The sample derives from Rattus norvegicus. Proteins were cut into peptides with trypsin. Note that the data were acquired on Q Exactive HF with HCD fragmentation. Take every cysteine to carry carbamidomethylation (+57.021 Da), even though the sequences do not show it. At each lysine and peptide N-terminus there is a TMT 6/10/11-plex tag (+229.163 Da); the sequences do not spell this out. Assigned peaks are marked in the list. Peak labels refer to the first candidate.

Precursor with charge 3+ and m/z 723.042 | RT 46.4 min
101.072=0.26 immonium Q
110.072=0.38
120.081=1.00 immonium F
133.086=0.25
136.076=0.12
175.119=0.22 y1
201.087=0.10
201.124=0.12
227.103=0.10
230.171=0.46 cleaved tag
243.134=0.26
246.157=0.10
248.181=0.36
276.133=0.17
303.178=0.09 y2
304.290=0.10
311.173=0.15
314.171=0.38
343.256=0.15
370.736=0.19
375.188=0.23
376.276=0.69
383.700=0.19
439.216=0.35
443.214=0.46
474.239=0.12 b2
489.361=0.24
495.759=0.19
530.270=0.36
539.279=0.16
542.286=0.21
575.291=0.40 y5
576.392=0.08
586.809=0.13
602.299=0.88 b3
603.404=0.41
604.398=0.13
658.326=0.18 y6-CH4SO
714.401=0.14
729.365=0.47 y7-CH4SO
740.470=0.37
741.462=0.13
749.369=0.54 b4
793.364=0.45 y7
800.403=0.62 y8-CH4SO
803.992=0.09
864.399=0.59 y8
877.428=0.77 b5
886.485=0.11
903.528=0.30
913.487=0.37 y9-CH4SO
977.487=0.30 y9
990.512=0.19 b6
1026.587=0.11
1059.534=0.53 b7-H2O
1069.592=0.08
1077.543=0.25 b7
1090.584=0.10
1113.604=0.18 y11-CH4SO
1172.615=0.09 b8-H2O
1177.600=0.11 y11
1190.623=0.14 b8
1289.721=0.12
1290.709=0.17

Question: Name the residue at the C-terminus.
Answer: Arginine (R)

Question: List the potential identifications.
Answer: {"EDQFQLSLLAAM(ox)GNTQR": 0.99}

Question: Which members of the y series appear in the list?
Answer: y1, y2, y5, y7, y8, y9 and y11.

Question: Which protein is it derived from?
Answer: Coatomer subunit beta (Copb1, P23514), residues 686 to 702.

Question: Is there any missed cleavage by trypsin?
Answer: Count: 0.

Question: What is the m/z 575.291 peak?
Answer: m/z 575.291, ion y5, the last 5 residues (GNTQR), charge 1+.